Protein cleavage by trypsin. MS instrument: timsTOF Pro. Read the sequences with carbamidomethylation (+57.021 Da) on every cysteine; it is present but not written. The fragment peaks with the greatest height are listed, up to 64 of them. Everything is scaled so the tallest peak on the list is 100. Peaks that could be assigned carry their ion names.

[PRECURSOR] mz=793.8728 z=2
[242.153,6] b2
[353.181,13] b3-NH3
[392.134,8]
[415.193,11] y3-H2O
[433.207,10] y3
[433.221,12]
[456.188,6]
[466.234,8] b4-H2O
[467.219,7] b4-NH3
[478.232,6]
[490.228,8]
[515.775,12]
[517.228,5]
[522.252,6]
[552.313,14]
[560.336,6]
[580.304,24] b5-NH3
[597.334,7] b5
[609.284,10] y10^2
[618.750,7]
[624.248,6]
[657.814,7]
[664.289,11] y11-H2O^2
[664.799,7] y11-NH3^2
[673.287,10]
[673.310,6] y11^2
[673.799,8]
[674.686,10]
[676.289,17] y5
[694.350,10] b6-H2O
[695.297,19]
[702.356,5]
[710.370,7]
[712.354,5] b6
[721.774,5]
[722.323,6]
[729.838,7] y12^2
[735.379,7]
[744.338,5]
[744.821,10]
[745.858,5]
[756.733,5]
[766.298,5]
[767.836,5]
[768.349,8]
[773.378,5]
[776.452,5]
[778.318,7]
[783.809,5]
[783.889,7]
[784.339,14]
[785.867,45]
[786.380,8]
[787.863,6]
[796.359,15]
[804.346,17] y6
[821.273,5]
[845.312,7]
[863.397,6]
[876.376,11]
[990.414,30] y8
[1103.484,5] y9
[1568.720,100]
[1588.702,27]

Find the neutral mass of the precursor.
1585.731 Da, from (m/z − 1.00728) × 2.

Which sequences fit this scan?
QLQNLDAQDQEER
Match confidence: 99%

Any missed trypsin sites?
No.

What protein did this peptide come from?
Autophagy-related protein 17 (ATG17, Q06410), residues 369 to 381.

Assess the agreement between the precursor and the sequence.
The theoretical m/z is 793.8739, which gives an error of -1.4 ppm.

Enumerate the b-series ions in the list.
b2, b5 and b6.